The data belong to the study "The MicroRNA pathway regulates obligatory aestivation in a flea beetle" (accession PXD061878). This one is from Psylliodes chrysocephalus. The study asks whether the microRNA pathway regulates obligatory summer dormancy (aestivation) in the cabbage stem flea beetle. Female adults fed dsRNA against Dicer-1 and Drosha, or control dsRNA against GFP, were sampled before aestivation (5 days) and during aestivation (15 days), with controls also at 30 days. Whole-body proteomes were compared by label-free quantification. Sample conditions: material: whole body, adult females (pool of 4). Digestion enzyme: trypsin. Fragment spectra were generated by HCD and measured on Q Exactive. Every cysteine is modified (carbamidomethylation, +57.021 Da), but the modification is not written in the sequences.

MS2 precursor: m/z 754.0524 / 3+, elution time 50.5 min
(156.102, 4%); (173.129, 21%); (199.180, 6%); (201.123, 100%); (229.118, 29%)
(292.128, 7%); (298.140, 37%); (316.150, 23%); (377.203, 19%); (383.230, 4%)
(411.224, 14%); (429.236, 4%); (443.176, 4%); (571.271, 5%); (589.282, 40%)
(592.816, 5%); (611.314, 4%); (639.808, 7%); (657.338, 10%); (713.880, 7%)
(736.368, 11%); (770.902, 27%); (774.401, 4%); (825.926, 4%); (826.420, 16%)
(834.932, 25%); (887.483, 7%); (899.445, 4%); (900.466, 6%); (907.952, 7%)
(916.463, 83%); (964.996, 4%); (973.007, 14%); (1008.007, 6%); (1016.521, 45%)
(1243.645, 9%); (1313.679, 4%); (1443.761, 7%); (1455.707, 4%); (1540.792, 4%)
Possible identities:
#1 DISIYQNLEQRPTIPDTEK, probability 0.99
Elemental formula: C98H158N26O35
Precursor mass error: -1.3 ppm
Matched intensity: 85%
From protein: PDZ and LIM domain protein Zasp (PSYICH_LOCUS8488, A0A9P0CZ39)
Protein's organism: Psylliodes chrysocephalus
Observed mass: 2259.135 Da
Residues the ladder does not order: D1-I2, Q10-R11, P12-I14, P15-D16, T17-K19
Interpreted peaks:
m/z 201.12: a2+
m/z 229.12: b2+
m/z 292.13: int YQ
m/z 298.14: b3-H2O+
m/z 316.15: b3+
m/z 377.20: y3+
m/z 411.22: b4-H2O+
m/z 429.24: b4+
m/z 443.18: int PDTE
m/z 571.27: y5-H2O+
m/z 589.28: y5+
m/z 592.82: y10++
m/z 657.34: y11++
m/z 713.88: y12++
m/z 770.90: y13++
m/z 825.93: y14-H2O++
m/z 826.42: y14-NH3++
m/z 834.93: y14++
m/z 900.47: y8+
m/z 907.95: y15-NH3++
m/z 916.46: y15++
m/z 973.01: y16++
m/z 1008.01: y17-NH3++
m/z 1016.52: y17++
m/z 1313.68: y11+
m/z 1540.79: y13+